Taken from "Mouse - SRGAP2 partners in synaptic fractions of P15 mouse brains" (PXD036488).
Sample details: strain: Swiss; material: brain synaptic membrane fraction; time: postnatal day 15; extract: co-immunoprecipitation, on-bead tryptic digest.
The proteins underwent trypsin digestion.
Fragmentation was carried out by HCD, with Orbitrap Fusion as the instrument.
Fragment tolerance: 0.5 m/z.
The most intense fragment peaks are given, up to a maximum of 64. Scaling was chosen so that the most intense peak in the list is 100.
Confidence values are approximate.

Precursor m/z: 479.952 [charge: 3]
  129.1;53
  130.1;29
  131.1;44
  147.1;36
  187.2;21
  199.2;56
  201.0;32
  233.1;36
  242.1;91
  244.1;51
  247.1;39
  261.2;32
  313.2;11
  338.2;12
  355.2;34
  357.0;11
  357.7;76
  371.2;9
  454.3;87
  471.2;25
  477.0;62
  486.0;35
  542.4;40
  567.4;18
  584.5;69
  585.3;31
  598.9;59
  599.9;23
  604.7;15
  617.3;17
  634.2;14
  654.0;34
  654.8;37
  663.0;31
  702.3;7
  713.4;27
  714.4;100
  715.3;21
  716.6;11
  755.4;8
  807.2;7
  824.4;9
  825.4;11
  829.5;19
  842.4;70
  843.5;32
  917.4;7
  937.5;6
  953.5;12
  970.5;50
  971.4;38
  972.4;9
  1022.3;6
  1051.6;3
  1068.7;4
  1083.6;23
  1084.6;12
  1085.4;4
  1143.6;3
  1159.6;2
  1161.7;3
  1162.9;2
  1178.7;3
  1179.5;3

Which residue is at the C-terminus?
Lysine, i.e. K.

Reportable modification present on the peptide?
None.

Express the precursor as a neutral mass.
Multiplying (m/z − 1.00728) by 3 gives a neutral mass of 1436.834 Da.

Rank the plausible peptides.
IQLLQEEPRLAK
Reliability: 0.99
Other candidates: none found

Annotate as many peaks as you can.
129.1 [y1-H2O+]; 147.1 [y1+]; 242.1 [b2+]; 244.1 [y4++]; 313.2 [y3-H2O+]; 338.2 [b3-NH3+]; 355.2 [b3+]; 357.0 [y6++]; 486.0 [y8++]; 542.4 [y9++]; 567.4 [y5-NH3+]; 584.5 [y5+]; 585.3 [y5+ 13C]; 598.9 [y10++]; 663.0 [y11++]; 713.4 [y6+]; 824.4 [y7-H2O+]; 825.4 [y7-NH3+]; 842.4 [y7+]; 843.5 [y7+ 13C]; 953.5 [y8-NH3+]; 970.5 [y8+]; 971.4 [y8+ 13C]; 1083.6 [y9+]; 1084.6 [y9+ 13C]; 1178.7 [y10-H2O+]

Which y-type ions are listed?
y1, y4, y5, y6, y7, y8, y9, y10 and y11.